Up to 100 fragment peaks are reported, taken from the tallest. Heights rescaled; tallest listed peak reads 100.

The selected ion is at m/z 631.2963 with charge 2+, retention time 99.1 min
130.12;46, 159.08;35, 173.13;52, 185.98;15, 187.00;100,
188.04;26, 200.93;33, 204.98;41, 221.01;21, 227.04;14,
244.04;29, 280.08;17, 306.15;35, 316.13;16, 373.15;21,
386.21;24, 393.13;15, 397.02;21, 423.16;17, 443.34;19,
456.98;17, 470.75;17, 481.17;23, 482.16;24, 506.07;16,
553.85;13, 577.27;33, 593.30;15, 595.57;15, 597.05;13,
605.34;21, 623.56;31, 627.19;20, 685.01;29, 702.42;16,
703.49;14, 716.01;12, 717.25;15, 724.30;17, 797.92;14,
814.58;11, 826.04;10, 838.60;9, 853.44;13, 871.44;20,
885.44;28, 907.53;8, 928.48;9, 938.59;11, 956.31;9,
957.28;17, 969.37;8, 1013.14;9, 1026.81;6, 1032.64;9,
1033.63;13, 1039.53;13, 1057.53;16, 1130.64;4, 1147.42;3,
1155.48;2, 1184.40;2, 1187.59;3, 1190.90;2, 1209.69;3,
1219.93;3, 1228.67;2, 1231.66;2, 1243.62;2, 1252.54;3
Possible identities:
1) SLGQLWEGWEG, 0.98
PTMs: none
Chemical formula: C58H80N14O18
Calculated monoisotopic mass: 1260.5775 Da
Precursor mass error: +0.4 ppm
Explained intensity: 28%
Bonds covered: 5 of 10
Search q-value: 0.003
Species: Mus musculus
Order not fixed by the main ion series: S1-L2, G3-Q4, L5-W6, E7-G8, E10-G11
Annotation: 159.08 imm. W; 173.13 a2; 200.93 b2; 204.98 y2; 373.15 y3-H2O; 386.21 b4; 481.17 b5-H2O; 482.16 b5-NH3; 577.27 y5; 853.44 b8-H2O; 871.44 b8; 1039.53 b9-H2O; 1057.53 b9

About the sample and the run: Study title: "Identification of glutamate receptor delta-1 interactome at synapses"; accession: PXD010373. Taxonomy: Mus musculus. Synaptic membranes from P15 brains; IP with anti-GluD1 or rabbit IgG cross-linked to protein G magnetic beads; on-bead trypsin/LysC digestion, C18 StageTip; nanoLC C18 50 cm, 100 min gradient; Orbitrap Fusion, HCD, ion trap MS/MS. Experimental condition: strain: Swiss; material: brain synaptic membrane fraction; time: postnatal day 15; extract: immunoprecipitation, on-bead tryptic digest. Digest: trypsin. The mass spectrometer used was Orbitrap Fusion Lumos, with HCD as the fragmentation method. Expect fragment mass errors of up to 0.5 m/z.